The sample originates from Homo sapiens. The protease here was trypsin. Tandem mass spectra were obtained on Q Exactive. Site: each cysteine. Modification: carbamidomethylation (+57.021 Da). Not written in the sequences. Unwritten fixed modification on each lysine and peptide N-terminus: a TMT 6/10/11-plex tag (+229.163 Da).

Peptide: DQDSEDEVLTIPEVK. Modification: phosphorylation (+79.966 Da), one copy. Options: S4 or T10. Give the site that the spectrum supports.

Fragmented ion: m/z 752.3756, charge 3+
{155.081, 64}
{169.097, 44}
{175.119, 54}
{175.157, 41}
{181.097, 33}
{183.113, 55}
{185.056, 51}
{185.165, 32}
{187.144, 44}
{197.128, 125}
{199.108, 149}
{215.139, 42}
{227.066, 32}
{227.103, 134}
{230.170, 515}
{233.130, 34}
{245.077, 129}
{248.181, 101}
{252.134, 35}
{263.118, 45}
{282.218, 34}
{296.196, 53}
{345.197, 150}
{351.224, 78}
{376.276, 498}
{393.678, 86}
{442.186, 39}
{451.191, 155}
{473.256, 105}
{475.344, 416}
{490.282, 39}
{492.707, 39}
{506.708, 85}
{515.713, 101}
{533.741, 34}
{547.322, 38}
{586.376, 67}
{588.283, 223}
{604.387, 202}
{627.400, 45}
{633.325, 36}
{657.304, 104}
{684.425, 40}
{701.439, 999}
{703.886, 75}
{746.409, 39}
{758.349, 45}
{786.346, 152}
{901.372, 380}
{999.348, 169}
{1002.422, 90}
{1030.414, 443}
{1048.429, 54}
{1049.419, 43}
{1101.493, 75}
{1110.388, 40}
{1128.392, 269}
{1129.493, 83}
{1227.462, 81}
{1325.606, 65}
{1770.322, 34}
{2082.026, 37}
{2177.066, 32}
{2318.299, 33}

Modification site S4, peptide DQDS[Phospho]EDEVLTIPEVK. Checked against b6 at 999.348, b7 at 1128.392 and b8 at 1227.462: S4 fits, no fit for T10.

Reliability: firm
Marked peaks: 187.144 = int. LT-CO | 197.128 = int. LT-H2O | 199.108 = int. PE-CO | 215.139 = int. LT | 227.066 = int. ED-H2O | 227.103 = int. PE | 230.170 = cleaved tag | 245.077 = int. ED | 345.197 = b1 | 351.224 = y4++ | 376.276 = y1 | 473.256 = b2 | 475.344 = y2 | 586.376 = y3-H2O | 588.283 = b3 | 604.387 = y3 | 657.304 = b4-H3PO4 | 701.439 = y4 | 786.346 = b5-H3PO4 | 901.372 = b6-H3PO4 | 999.348 = b6 | 1030.414 = b7-H3PO4 | 1110.388 = b7-H2O | 1128.392 = b7 | 1129.493 = b8-H3PO4 | 1227.462 = b8